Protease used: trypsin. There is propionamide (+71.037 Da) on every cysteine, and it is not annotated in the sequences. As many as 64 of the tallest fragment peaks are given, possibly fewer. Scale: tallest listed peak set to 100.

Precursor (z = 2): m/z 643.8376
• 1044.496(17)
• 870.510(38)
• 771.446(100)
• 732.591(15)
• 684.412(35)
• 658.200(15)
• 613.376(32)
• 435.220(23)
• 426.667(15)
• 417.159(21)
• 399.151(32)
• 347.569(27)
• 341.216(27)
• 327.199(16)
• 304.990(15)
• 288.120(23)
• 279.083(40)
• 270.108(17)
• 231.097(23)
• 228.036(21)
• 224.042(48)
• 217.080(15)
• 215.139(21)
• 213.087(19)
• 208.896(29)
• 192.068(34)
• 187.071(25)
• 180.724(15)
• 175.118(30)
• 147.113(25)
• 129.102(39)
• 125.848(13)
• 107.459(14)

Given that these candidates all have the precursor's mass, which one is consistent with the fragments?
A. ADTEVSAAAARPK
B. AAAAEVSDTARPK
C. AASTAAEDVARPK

Choose A, ADTEVSAAAARPK. b and y ions that find a matching peak: 8 for A, 1 for B and 1 for C.

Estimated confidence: 0.99
Fragment ions:
147.113: y(1)
613.376: y(6)
684.412: y(7)
771.446: y(8)
870.510: y(9)
187.071: b(2)
288.120: b(3)
417.159: b(4)
129.102: y(1)-H2O
270.108: b(3)-H2O
399.151: b(4)-H2O